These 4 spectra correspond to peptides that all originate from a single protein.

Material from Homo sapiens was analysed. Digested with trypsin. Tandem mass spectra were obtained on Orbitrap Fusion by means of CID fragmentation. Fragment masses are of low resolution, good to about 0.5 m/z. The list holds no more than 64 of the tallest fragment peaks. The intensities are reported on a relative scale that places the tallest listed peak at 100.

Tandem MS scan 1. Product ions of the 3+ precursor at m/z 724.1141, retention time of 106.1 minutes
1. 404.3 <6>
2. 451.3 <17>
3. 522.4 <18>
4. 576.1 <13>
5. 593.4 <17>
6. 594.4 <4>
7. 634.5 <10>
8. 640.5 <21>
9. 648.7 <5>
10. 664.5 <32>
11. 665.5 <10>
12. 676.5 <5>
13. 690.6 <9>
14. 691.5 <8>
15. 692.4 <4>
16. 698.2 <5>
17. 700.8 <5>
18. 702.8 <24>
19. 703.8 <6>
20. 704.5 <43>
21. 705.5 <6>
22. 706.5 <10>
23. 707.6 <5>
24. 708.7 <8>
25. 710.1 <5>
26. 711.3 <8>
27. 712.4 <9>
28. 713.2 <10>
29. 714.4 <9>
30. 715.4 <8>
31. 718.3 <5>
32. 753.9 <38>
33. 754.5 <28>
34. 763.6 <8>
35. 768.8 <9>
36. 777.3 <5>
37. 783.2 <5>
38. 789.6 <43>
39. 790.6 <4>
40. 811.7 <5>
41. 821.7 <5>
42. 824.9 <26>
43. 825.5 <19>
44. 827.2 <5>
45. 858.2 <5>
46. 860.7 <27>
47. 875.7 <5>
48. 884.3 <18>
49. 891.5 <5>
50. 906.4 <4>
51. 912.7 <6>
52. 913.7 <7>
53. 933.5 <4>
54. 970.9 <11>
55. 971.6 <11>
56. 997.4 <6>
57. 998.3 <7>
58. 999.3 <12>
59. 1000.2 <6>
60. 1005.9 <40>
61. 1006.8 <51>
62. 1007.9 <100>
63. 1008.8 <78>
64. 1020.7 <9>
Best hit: (+304.21)-VNSLK(+304.21)EQVAAAK(+304.21) 0.99
Identified fragments: b1 (404.3); y1 (451.3); y2 (522.4); b5^2+ (576.1); y3 (593.4); y3 isotope (594.4); b6^2+ (640.5); y4 (664.5); y4 isotope (665.5); b7^2+ (704.5); b8^2+ (753.9); y5 (763.6); b9^2+ (789.6); b10^2+ (824.9); y10^2+ (827.2); b11^2+ (860.7); y11^2+ (884.3); y6 (891.5); y7 (1020.7)

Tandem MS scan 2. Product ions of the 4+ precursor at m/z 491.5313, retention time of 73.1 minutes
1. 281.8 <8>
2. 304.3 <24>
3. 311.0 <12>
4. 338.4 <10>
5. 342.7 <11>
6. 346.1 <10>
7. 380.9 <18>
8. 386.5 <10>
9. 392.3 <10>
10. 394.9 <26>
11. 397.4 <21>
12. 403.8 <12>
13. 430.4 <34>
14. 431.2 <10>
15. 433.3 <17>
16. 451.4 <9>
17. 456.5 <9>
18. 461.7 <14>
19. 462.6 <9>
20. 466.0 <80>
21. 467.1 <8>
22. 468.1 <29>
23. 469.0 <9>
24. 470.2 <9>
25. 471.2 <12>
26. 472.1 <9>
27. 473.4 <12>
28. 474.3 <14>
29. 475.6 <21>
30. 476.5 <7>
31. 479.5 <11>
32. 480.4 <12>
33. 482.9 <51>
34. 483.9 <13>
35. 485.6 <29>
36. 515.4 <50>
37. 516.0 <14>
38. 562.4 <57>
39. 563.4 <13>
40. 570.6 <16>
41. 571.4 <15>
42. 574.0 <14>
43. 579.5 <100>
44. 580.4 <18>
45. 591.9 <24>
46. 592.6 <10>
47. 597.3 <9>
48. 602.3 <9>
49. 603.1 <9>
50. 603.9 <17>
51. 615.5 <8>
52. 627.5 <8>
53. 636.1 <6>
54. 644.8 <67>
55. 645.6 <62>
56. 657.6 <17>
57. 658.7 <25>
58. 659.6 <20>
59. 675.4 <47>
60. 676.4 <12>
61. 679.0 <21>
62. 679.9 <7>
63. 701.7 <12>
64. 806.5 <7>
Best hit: (+304.21)-QELMQVHGEK(+304.21)R 0.99
Identified fragments: b2^2+ (281.8); y8^3+ (430.4); b1 (433.3); y5^2+ (466.0); b5^2+ or y9^3+ (468.1); y6^2+ (515.4); b2 (562.4); b2 isotope (563.4); y7^2+ (579.5); y8-H2O^2+ (636.1); y8^2+ (644.8); b3 (675.4); b3 isotope (676.4); b9^2+ (679.0); y9^2+ (701.7); b4 (806.5)

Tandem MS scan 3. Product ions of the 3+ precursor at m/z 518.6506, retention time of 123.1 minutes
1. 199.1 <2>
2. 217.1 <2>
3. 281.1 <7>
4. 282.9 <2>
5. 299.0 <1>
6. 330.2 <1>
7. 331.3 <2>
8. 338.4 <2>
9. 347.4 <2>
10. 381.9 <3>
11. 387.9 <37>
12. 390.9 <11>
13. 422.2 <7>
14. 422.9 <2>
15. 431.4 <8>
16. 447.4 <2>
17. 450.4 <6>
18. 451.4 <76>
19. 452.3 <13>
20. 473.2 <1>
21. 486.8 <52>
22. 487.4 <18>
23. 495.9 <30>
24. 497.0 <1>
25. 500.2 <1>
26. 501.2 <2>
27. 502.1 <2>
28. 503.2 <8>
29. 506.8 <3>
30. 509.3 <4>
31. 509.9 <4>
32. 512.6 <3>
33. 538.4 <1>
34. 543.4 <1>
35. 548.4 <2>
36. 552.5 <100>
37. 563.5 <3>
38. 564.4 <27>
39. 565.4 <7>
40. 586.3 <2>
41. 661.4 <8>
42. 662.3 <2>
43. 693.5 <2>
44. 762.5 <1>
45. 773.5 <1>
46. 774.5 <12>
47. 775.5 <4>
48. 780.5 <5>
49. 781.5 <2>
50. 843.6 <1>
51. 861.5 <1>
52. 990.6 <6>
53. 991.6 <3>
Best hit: (+304.21)-DQLISELK(+304.21) 0.99
Identified fragments: y2^2+ (282.9); y3^2+ (347.4); y4-H2O^2+ (381.9); b4^2+ (387.9); y4^2+ (390.9); b5-H2O^2+ (422.2); b5^2+ (431.4); y1 (451.4); y1 isotope (452.3); b6-H2O^2+ (486.8); b6^2+ (495.9); b7^2+ (552.5); y2 (564.4); y2 isotope (565.4); b3 (661.4); b3 isotope (662.3); y3 (693.5); b4 (774.5); b4 isotope (775.5); y4 (780.5); y4 isotope (781.5); b5 (861.5); b6 (990.6); b6 isotope (991.6)

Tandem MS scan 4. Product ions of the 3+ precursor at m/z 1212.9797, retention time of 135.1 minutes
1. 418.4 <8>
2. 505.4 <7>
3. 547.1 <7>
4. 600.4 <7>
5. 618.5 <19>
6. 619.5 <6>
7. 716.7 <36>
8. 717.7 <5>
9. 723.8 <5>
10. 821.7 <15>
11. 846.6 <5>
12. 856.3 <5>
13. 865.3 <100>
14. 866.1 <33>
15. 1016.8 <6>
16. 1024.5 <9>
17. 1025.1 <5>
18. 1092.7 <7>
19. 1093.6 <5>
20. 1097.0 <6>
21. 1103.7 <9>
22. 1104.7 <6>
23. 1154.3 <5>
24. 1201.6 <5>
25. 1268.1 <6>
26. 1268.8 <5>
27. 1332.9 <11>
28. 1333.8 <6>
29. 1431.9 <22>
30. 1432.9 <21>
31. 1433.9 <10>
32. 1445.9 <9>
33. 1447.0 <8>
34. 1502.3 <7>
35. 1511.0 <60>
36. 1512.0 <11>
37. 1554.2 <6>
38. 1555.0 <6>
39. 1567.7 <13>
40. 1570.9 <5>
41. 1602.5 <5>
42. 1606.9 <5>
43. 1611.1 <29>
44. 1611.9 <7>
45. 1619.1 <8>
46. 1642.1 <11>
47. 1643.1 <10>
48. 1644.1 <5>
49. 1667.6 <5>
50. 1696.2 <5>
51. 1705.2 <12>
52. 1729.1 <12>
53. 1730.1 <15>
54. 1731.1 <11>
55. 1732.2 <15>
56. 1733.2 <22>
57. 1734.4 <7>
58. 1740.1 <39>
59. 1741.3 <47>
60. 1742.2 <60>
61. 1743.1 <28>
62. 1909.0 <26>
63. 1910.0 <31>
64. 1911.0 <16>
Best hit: (+304.21)-LSLPMQETQLC(+57.02)STDSPLPLEK(+304.21)EEQVR 0.99
Identified fragments: b1 (418.4); b2 (505.4); y6^2+ (547.1); b3 (618.5); b3 isotope (619.5); y9^2+ (716.7); y11^2+ (821.7); b5 (846.6); y12^2+ (865.3); y15^2+ (1016.8); y6 (1092.7); y6 isotope (1093.6); b7 (1103.7); b7 isotope (1104.7); b9 (1332.9); b9 isotope (1333.8); y9 (1431.9); y9 isotope (1432.9); b10 (1445.9); b10 isotope (1447.0); y11 (1642.1); y11 isotope (1643.1); y12 (1729.1); y12 isotope (1730.1); b25^2+ (1732.2); b14 (1909.0); b14 isotope (1910.0)

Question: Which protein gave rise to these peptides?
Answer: Golgin subfamily A member 3 (GOLGA3, Q08378).

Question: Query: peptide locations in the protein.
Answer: LSLPMQETQLCSTDSPLPLEKEEQVR (126-151), DQLISELK (863-870), QELMQVHGEKR (885-895), VNSLKEQVAAAK (1188-1199).

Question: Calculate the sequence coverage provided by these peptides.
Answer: Of the 1498 residues in the protein, the peptides cover 57, or 4%.